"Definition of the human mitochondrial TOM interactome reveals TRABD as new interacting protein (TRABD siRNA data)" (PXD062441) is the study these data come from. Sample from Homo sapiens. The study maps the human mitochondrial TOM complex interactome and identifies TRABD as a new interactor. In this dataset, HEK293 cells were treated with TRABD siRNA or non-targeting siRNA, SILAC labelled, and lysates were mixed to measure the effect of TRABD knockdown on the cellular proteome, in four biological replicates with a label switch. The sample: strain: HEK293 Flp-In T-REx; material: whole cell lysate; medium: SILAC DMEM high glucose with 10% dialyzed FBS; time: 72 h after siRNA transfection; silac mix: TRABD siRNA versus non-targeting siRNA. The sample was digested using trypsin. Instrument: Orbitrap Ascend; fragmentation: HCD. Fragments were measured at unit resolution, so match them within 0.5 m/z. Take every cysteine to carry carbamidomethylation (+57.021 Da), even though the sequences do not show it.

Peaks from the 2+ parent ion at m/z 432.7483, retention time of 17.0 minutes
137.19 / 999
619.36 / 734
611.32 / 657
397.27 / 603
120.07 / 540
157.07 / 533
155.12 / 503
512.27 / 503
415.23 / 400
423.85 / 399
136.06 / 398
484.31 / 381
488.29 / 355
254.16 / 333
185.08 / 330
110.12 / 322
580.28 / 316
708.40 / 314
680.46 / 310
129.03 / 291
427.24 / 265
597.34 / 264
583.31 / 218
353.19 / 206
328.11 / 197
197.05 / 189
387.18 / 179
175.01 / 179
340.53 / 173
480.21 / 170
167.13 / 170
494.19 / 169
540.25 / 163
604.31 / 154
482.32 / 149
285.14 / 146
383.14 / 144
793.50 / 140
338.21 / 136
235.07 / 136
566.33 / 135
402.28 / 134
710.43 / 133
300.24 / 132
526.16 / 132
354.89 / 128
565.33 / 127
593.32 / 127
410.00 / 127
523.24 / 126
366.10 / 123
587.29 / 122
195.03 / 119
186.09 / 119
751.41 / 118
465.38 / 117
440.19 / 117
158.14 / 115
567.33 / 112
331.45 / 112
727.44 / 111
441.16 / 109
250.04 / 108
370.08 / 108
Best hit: LAPAEEVK[Label:13C(6)15N(2)] (99%)
Calculated monoisotopic mass: 863.4844 Da | Precursor mass error: -2.7 ppm | Matched intensity: 39% | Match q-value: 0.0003 | Protein match: Max-binding protein MNT (MNT, Q99583) | Observed mass: 863.482 Da
Fragment matches: [(137.19, "y1-H2O"), (155.12, "y1"), (157.07, "a2"), (167.13, "b2-H2O"), (185.08, "b2"), (254.16, "y2 or a3"), (353.19, "b4"), (383.14, "y3"), (423.85, "precursor-H2O^2"), (482.32, "b5"), (512.27, "y4"), (565.33, "y5-H2O"), (566.33, "y5-NH3"), (583.31, "y5"), (593.32, "b6-H2O"), (611.32, "b6"), (680.46, "y6"), (710.43, "b7"), (751.41, "y7")]